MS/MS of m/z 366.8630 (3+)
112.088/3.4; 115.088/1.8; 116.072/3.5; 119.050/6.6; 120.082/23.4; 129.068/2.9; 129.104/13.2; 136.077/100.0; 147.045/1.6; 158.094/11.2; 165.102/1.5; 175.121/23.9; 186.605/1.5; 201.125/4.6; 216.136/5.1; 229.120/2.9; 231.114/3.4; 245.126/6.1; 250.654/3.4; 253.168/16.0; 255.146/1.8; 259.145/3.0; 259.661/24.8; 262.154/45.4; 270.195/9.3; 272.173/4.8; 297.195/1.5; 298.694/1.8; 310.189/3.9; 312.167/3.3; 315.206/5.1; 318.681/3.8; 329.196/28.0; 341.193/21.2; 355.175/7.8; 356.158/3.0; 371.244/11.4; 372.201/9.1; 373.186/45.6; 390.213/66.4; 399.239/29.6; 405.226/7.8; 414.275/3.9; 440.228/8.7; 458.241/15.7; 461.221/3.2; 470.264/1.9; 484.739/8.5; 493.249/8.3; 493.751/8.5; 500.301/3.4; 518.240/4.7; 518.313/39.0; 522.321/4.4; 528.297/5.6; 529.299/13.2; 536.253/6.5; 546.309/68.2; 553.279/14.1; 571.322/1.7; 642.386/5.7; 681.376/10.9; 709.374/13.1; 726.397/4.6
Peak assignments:
| m/z | ion |
|---|---|
| 112.088 | R-NH3 immonium |
| 120.082 | F immonium |
| 136.077 | Y immonium |
| 158.094 | y1-NH3+ |
| 175.121 | y1+ |
| 186.605 | y3-H2O++ |
| 245.126 | y2-NH3+ |
| 253.168 | b2-NH3+ |
| 262.154 | y2+ |
| 270.195 | b2+ |
| 371.244 | a3+ |
| 372.201 | y3-H2O+ |
| 373.186 | y3-NH3+ |
| 390.213 | y3+ |
| 399.239 | b3+ |
| 484.739 | y7-NH3++ |
| 493.249 | y7++ |
| 493.751 | y7++ iso1 |
| 518.313 | a4+ |
| 528.297 | b4-H2O+ |
| 536.253 | y4-NH3+ |
| 546.309 | b4+ |
| 553.279 | y4+ |
| 681.376 | a5+ |
| 709.374 | b5+ |
Candidate peptides:
- IREFYQSR [99%]
Elemental formula: C49H75N15O14; Precursor error: +4.9 ppm; Share of listed intensity explained: 71%; Organism: Homo sapiens; Order not fixed by the main ion series: none

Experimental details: The sample originates from Homo sapiens. Proteins were cut into peptides with trypsin. The fragmentation method was HCD.